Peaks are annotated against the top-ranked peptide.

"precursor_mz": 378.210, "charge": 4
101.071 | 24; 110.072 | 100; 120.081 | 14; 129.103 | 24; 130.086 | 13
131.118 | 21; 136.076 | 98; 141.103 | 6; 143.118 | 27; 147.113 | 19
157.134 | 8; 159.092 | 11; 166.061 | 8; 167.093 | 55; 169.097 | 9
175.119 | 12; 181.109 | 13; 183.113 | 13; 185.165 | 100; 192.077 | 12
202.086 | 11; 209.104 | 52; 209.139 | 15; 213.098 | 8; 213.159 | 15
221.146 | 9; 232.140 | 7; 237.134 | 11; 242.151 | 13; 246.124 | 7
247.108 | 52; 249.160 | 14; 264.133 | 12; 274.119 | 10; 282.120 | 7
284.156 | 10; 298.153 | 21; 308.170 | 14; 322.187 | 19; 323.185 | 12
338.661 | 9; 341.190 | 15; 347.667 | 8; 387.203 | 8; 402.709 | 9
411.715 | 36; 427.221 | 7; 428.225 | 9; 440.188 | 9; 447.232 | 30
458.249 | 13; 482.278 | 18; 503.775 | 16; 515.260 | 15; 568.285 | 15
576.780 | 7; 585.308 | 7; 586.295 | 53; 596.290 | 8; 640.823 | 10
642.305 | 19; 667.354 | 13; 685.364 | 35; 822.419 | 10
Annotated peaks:
ion	m/z
y1	147.113
y2	341.190
y3	428.225
y4	515.260
y5	586.295
y6	685.364
y7	822.419
y7 2+	411.715
y8 2+	447.232
y9 2+	503.775
b2	213.159
y1-H2O	129.103
y1-NH3	130.086
y5-H2O	568.285
y6-H2O	667.354
y7-H2O 2+	402.709
y11-NH3 2+	640.823
a2	185.165
int(AH-CO)	181.109
int(AH)	209.104
int(HV-CO)	209.139
int(HV)	237.134
int(IQ)	242.151
int(SH(+57.02))	282.120
int(AHV)	308.170
int(LAH)	322.187
int(ASSH(+57.02))	440.188
Q immonium	101.071
H immonium	110.072
Y immonium	136.076
Leading candidate: VIQYLAHVASSH(+57.02)K [90%]
PTMs: carbamidomethylation on H12 | Elemental formula: C68H108N20O19 | Monoisotopic mass: 1508.8100 Da | Explained intensity: 63% | Neutral mass: 1508.811 Da | Order not fixed by the main ion series: V1-I2, Q3-Y4

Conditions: Proteolysis was carried out with trypsin. Instrument and fragmentation method: Q Exactive HF, HCD.